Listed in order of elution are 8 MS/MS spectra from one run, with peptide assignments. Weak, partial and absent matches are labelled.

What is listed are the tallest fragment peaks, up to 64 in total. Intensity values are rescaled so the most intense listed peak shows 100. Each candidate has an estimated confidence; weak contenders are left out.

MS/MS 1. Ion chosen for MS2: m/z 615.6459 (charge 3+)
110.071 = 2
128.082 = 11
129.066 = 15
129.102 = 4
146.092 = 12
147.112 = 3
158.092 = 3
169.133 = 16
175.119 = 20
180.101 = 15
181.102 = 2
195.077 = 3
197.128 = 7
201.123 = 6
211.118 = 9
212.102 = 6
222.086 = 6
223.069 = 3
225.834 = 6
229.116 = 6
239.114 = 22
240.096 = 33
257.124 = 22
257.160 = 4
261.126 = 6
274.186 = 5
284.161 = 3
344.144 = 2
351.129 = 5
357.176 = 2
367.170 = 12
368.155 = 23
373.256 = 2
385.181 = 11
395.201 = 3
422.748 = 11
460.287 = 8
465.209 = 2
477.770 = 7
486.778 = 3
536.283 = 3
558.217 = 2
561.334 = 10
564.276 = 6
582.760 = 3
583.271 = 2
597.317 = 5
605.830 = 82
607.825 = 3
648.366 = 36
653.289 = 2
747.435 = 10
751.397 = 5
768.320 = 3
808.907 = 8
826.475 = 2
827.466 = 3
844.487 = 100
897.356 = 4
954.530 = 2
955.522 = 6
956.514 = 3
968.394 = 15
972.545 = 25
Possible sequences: no confident match
Precursor neutral mass: 1843.916 Da

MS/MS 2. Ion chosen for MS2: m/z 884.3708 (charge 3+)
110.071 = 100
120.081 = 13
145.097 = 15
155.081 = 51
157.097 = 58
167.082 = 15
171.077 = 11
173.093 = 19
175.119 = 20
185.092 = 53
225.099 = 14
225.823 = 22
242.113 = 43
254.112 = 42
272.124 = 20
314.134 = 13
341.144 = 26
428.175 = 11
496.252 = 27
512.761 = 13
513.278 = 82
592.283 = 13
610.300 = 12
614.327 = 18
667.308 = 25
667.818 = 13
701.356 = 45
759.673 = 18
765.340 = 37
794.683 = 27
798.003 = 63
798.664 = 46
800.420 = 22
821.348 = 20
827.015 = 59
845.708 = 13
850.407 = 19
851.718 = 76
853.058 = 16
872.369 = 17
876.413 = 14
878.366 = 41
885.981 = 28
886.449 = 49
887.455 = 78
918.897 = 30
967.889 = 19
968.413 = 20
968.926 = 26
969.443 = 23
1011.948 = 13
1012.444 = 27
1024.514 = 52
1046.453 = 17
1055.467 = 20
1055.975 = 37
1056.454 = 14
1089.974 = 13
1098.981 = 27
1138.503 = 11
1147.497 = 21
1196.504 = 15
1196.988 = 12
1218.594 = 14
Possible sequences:
- ATSPSSSVS(ph)GDFDDGHHSVSTPGPSR (confidence 0.90)
Calculated monoisotopic mass: 2650.0933 Da; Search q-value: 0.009; Precursor neutral mass: 2650.091 Da
Peak labels:
- 110.071: Imm-H
- 120.081: Imm-F
- 145.097: a2
- 155.081: b2-H2O
- 157.097: SP-CO internal
- 167.082: SP-H2O internal
- 173.093: b2
- 175.119: y1
- 185.092: SP internal
- 225.099: HS internal
- 242.113: b3-H2O
- 254.112: SPS-H2O internal
- 272.124: SPS internal
- 496.252: y5-NH3
- 512.761: y10++
- 513.278: y5
- 614.327: y6
- 667.308: y13++
- 701.356: y7
- 798.003: y23+++
- 800.420: y8
- 851.718: precursor-H3PO4+++
- 878.366: precursor-H2O+++
- 887.455: y9
- 918.897: y18-H3PO4++
- 967.889: y18++
- 1011.948: y20-H3PO4++
- 1012.444: y20-H3PO4++ iso1
- 1024.514: y10
- 1055.467: y21-H3PO4++
- 1055.975: y21-H3PO4++ iso1
- 1098.981: y22-H3PO4++
- 1147.497: y23-H3PO4++
- 1196.504: y23++
- 1218.594: y12

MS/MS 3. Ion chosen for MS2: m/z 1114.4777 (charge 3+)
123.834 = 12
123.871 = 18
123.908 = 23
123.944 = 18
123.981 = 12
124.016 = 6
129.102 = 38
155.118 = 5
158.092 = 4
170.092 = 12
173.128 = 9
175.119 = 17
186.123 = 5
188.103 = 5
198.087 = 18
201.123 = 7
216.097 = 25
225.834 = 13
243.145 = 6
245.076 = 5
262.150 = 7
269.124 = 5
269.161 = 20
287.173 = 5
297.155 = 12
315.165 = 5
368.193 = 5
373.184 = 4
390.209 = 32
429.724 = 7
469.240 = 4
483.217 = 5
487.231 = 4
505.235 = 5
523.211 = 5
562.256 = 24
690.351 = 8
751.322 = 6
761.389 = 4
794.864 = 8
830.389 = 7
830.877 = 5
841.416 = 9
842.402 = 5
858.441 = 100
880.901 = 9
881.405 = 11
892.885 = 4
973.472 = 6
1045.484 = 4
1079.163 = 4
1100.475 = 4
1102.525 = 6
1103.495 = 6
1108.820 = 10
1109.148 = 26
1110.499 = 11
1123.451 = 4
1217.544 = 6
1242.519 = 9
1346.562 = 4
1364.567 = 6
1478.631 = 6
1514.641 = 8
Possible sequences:
- GGTVADLDEQDEETVTAGGKEDEDPAKGDQSR + a sodium ion in place of a proton (+21.982 Da) (site open) (confidence 0.90)
Precursor neutral mass: 3340.411 Da
Peak labels:
- 158.092: y1-NH3
- 173.128: TV-CO internal
- 175.119: y1
- 186.123: GK internal
- 188.103: a3
- 198.087: b3-H2O
- 201.123: TV internal
- 216.097: b3
- 243.145: GGK internal
- 245.076: DE internal
- 262.150: y2
- 287.173: a4
- 297.155: b4-H2O
- 315.165: b4
- 368.193: b5-H2O
- 373.184: y3-NH3
- 390.209: y3
- 429.724: y8++
- 469.240: PAKGD internal
- 483.217: b6-H2O
- 505.235: y4
- 562.256: y5
- 690.351: y6
- 761.389: y7
- 794.864: y15++
- 841.416: y8-NH3
- 858.441: y8
- 880.901: y17++
- 881.405: y17++ iso1
- 973.472: y9
- 1045.484: y20++
- 1108.820: precursor-NH3+++
- 1109.148: precursor-NH3+++ iso1
- 1123.451: b11
- 1217.544: y11
- 1242.519: b24++
- 1364.567: y25++
- 1478.631: y27++

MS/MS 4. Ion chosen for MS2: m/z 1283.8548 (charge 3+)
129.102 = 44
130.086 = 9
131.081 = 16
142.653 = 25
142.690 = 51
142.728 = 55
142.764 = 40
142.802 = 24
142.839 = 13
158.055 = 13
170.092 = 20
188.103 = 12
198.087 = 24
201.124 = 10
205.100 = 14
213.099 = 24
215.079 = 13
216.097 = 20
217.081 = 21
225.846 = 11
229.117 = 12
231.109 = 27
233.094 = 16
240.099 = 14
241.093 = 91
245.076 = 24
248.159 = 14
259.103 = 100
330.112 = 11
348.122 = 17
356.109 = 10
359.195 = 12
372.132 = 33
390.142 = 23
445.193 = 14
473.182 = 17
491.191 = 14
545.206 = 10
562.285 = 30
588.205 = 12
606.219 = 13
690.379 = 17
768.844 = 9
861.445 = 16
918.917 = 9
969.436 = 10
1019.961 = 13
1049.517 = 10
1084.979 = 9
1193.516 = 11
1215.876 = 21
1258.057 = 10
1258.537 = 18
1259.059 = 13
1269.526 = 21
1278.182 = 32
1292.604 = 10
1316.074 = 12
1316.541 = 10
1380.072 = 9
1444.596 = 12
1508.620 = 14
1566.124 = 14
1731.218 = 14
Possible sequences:
- (carb)-GGTMTDLDEQEDESMETTGKDEDENSTGNKGEQTK (confidence 0.90)
Calculated monoisotopic mass: 3848.5596 Da; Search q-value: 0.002; Precursor neutral mass: 3848.543 Da
Peak labels:
- 129.102: y1-H2O
- 130.086: y1-NH3
- 158.055: b2
- 201.124: DL-CO internal
- 205.100: TM-CO internal
- 217.081: TD internal
- 229.117: DL internal
- 231.109: a3
- 233.094: TM internal
- 241.093: b3-H2O
- 245.076: DE internal
- 248.159: y2
- 259.103: b3
- 330.112: MTD-H2O internal
- 348.122: MTD internal
- 359.195: y3-NH3
- 372.132: b4-H2O
- 390.142: b4
- 445.193: TDLD internal
- 473.182: b5-H2O
- 491.191: b5
- 562.285: y5
- 588.205: b6-H2O
- 606.219: b6
- 690.379: y6
- 768.844: y14++
- 861.445: y8
- 918.917: y17++
- 969.436: y18++
- 1019.961: y19++
- 1049.517: y10
- 1193.516: y22++
- 1258.057: y23++
- 1278.182: precursor-NH3+++
- 1292.604: y12
- 1380.072: y25++
- 1508.620: y27++
- 1566.124: y28++

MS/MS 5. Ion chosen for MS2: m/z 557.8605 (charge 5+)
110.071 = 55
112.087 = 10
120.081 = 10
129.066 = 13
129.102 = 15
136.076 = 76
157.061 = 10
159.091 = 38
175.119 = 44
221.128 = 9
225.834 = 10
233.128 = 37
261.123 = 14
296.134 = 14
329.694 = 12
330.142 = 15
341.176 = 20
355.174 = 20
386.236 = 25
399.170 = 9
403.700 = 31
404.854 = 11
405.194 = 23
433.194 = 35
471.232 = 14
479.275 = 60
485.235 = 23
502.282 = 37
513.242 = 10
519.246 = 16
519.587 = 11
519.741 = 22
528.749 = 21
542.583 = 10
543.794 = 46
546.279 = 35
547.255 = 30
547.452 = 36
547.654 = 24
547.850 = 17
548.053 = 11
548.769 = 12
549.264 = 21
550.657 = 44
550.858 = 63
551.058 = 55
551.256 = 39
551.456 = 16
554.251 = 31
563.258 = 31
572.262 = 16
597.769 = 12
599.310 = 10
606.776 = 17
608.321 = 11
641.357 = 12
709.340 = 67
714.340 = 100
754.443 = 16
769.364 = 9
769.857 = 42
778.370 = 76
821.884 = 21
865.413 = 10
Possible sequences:
- ASHHIYPYSSSQD(-h2o)DEEWLRPVMR (confidence 0.35)
- ASHHIYPYSSSQDD(-h2o)EEWLRPVMR (confidence 0.35)
- ASHHIYPYSSSQDDE(-h2o)EWLRPVMR (confidence 0.15)
Too few site-determining ions to place the modification firmly.
Precursor neutral mass: 2784.266 Da
Peak labels, taking the likeliest candidate:
- 110.071: Imm-H
- 112.087: Imm-R-NH3
- 136.076: Imm-Y
- 159.091: Imm-W
- 175.119: y1
- 233.128: YP-CO internal
- 261.123: YP internal
- 296.134: b3
- 329.694: y5++
- 355.174: b6++
- 386.236: y6++
- 403.700: b7++
- 433.194: b4
- 479.275: y7++
- 485.235: b8++
- 502.282: y4
- 519.246: y12+++
- 519.741: b9-H2O++
- 528.749: b9++
- 543.794: y8++
- 546.279: b5
- 563.258: b10-H2O++
- 572.262: b10++
- 599.310: y9-H2O++
- 606.776: b11-H2O++
- 608.321: y9++
- 641.357: y5-NH3
- 709.340: b6
- 714.340: y11++
- 754.443: y6-NH3
- 769.364: y12-H2O++
- 769.857: y12-NH3++
- 778.370: y12++
- 821.884: y13++

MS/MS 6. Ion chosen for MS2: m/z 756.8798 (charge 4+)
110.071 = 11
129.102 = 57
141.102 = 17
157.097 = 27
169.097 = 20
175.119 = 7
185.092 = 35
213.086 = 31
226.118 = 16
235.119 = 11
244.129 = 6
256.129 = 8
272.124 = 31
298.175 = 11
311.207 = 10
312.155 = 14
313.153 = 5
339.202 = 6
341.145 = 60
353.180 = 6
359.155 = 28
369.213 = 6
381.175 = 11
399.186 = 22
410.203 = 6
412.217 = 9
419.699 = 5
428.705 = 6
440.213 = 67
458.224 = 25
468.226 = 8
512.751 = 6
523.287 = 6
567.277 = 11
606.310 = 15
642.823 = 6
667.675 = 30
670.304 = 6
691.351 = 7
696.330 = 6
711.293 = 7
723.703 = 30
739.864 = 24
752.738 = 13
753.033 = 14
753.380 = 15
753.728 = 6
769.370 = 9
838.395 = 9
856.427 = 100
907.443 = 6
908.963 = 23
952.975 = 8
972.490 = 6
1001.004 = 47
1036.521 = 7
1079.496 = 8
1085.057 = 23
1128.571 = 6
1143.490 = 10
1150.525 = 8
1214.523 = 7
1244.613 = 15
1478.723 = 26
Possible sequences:
- (cam)-VDSVPDVSPAPSPAGIPHGSQTIGNHFQR (confidence 0.85)
Calculated monoisotopic mass: 3023.4849 Da; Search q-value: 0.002; Precursor neutral mass: 3023.490 Da
Peak labels:
- 110.071: Imm-H
- 129.102: a1
- 141.102: PA-CO internal
- 157.097: b1
- 169.097: PA internal
- 175.119: y1
- 185.092: SP internal
- 213.086: PD internal
- 226.118: PAG internal
- 235.119: PH internal
- 244.129: a2
- 256.129: SPA internal
- 272.124: b2
- 312.155: VPD internal
- 339.202: PAGI internal
- 341.145: b3-H2O
- 353.180: SPAP internal
- 359.155: b3
- 399.186: DSVP internal
- 410.203: PSPAG internal
- 440.213: b4-H2O
- 458.224: b4
- 523.287: PSPAGI internal
- 567.277: PDVSPA internal
- 606.310: y17+++
- 667.675: y19+++
- 670.304: b6
- 723.703: y21+++
- 739.864: y13++
- 769.370: b7
- 838.395: b8-H2O
- 856.427: y25+++
- 908.963: y17++
- 972.490: y8
- 1001.004: y19++
- 1036.521: y20++
- 1085.057: y21++
- 1128.571: y22++
- 1244.613: y11
- 1478.723: y13

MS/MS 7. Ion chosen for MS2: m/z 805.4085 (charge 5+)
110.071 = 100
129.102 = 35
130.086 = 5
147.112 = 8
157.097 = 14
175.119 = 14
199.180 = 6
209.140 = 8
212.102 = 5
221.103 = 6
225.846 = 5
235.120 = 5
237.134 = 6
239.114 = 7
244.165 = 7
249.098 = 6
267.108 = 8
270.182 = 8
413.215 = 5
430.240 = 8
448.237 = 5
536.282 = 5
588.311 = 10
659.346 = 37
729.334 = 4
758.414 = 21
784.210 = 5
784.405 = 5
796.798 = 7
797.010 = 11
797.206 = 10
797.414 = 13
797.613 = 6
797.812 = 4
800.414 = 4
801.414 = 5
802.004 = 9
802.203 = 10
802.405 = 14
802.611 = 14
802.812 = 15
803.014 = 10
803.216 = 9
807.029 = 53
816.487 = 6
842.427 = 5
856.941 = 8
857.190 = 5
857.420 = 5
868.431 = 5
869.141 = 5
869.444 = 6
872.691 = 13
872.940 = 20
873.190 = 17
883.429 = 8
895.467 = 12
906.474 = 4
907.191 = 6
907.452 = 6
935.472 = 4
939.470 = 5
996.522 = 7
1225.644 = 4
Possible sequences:
- (carb)-LIEHPSSSHQM(ox)LSEIRPQAIEQVQTQTHVASAPASR (confidence 0.40)
Precursor neutral mass: 4022.006 Da
Peak labels:
- 110.071: Imm-H
- 129.102: a1
- 157.097: b1
- 175.119: y1
- 209.140: HV-CO internal
- 221.103: TH-H2O internal
- 235.120: HP internal
- 237.134: HV internal
- 239.114: TH internal
- 249.098: EH-H2O internal
- 267.108: EH internal
- 270.182: b2
- 413.215: y4-NH3
- 430.240: y4
- 448.237: y9++
- 536.282: b4
- 588.311: y6
- 659.346: y7
- 758.414: y8
- 802.004: precursor-NH3^5
- 802.203: precursor-NH3^5 iso1
- 802.405: precursor-NH3^5 iso2
- 802.611: precursor-NH3^5 iso3
- 895.467: y9
- 906.474: y25+++
- 996.522: y10

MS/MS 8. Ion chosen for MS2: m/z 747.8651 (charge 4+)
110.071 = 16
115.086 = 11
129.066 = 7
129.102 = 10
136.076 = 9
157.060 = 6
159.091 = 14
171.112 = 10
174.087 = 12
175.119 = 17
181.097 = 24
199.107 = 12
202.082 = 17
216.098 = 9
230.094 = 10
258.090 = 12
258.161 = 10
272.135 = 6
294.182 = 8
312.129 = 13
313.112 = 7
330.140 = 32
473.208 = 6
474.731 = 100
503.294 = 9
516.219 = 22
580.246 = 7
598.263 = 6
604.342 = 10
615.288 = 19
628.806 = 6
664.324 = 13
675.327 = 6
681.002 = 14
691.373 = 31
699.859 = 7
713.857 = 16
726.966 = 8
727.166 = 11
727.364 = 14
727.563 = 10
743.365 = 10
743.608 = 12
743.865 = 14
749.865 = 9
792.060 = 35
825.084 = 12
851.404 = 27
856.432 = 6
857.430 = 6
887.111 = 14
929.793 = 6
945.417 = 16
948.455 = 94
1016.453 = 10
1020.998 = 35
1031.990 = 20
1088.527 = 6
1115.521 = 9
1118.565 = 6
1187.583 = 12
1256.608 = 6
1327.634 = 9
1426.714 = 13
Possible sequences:
- NSQWVPTLPNSSHH(cam)LDAVPC(cam)STTINR (confidence 0.30)
- NSQWVPTLPNSSH(cam)HLDAVPC(cam)STTINR (confidence 0.30)
- NSQWVPTLPNSSHHLD(cam)AVPC(cam)STTINR (confidence 0.10)
Too few site-determining ions to place the modification firmly.
Precursor neutral mass: 2987.431 Da
Peak labels, taking the likeliest candidate:
- 110.071: Imm-H
- 159.091: Imm-W
- 171.112: AV internal
- 174.087: a2
- 175.119: y1
- 181.097: PT-H2O internal
- 199.107: PT internal
- 202.082: b2
- 216.098: SQ internal
- 230.094: PC(cam)-CO internal
- 258.090: PC(cam) internal
- 272.135: y2-NH3
- 312.129: b3-H2O
- 313.112: b3-NH3
- 330.140: b3
- 474.731: y8++
- 503.294: y4
- 516.219: b4
- 598.263: b5-NH3
- 604.342: y5
- 615.288: b5
- 681.002: b18+++
- 691.373: y6
- 743.365: precursor-H2O++++
- 743.608: precursor-NH3++++
- 743.865: precursor-NH3++++ iso1
- 792.060: y21+++
- 825.084: y22+++
- 851.404: y7
- 887.111: y23+++
- 929.793: y24+++
- 948.455: y8
- 1020.998: b18++
- 1031.990: y18++
- 1088.527: y19++
- 1118.565: y10
- 1187.583: y21++

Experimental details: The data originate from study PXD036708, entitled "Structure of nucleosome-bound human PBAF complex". The specimen is from Homo sapiens. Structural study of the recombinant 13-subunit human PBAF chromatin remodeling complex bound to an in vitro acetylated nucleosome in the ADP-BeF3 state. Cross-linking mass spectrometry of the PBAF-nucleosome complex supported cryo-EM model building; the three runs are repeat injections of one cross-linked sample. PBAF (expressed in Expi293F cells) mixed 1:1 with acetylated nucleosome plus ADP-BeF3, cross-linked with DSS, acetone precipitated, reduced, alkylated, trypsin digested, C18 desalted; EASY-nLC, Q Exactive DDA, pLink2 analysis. Experimental condition: strain: Expi293F; material: purified recombinant PBAF complex bound to acetylated nucleosome; treatment: DSS cross-linking with ADP-BeF3. Proteins were proteolysed with trypsin. Mass spectrometer Q Exactive, fragmentation HCD.